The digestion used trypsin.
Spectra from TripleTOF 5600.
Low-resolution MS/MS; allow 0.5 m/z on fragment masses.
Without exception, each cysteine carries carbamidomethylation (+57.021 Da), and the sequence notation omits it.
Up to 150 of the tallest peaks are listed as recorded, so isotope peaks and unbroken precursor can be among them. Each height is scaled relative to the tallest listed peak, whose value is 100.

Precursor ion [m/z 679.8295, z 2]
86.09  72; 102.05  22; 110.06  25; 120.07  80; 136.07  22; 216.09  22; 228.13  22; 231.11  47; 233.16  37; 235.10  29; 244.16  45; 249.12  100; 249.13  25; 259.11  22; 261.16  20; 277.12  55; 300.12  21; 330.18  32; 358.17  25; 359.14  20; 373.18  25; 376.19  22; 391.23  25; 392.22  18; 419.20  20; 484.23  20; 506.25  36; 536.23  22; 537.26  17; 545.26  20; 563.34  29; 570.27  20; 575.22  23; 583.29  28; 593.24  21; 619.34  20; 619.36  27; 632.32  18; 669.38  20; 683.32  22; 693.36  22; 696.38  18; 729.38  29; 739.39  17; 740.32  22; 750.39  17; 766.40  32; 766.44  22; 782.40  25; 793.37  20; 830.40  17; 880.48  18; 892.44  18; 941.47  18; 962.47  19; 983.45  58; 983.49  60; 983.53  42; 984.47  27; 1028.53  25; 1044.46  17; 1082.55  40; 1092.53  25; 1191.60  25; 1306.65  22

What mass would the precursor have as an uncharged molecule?
With 1.00728 as the proton mass, (m/z − 1.00728) × 2 = 1357.644 Da.

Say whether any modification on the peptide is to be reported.
None.

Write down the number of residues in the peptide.
Peptide length = 11 residues.

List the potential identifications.
EFVGCFIDFPK
Confidence: 0.90
Alternative assignments: QDDM(ox)LFYVRR 0.05
The evidence is split between these peptides.

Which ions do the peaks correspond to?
[(244.16, "y2"), (391.23, "y3"), (506.25, "y4"), (619.36, "y5"), (766.40, "y6"), (983.49, "y8"), (1082.55, "y9"), (277.12, "b2"), (376.19, "b3"), (593.24, "b5"), (740.32, "b6"), (373.18, "y3-H2O"), (259.11, "b2-H2O"), (358.17, "b3-H2O"), (575.22, "b5-H2O"), (102.05, "a1"), (249.12, "a2"), (86.09, "immonium L/I"), (120.07, "immonium F")]

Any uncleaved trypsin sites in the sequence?
It has none.

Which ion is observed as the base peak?
Peak m/z 249.12 -> a2: the first 2 residues (EF), charge 1+, minus CO.

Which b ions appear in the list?
b2, b3, b5 and b6.